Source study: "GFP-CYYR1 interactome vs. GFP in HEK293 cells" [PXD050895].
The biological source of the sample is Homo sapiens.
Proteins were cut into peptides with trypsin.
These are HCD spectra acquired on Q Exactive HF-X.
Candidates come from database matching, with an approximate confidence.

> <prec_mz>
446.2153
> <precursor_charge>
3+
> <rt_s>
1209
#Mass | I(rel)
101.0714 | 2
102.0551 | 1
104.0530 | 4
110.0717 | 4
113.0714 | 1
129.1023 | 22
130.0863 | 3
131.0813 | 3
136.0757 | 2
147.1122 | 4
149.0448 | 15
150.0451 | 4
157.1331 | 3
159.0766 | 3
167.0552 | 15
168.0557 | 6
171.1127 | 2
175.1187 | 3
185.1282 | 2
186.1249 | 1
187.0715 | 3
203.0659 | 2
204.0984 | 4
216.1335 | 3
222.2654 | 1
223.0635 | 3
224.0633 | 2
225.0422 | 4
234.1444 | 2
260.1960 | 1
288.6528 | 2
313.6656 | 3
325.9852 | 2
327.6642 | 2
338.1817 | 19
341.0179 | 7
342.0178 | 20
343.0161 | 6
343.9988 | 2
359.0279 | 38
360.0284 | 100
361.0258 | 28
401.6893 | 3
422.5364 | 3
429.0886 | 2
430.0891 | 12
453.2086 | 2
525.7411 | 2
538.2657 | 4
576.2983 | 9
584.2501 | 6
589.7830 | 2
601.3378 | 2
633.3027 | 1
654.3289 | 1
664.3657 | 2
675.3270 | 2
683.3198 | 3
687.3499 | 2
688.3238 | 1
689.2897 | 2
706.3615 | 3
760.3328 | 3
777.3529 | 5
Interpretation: ASKETHVMDYR - 0.90
Monoisotopic mass: 1335.6241 Da | Precursor mass error: -0.0 ppm | Explained intensity: 15% | Backbone bonds with an ion: 8 of 10 | Protein's organism: Homo sapiens | Order taken from the database: E4-H6
Fragment assignments: 338.1817 = y2, 584.2501 = y4, 110.0717 = imm(H), 104.0530 = imm(M), 131.0813 = a2, 175.1187 = y1, 401.6893 = y6-H2O^2, 683.3198 = y5, 422.5364 = y10^3, 159.0766 = b2, 327.6642 = b6^2, 136.0757 = imm(Y), 453.2086 = y3, 525.7411 = y8^2, 589.7830 = y9^2, 654.3289 = b6, 102.0551 = imm(E), 633.3027 = y10^2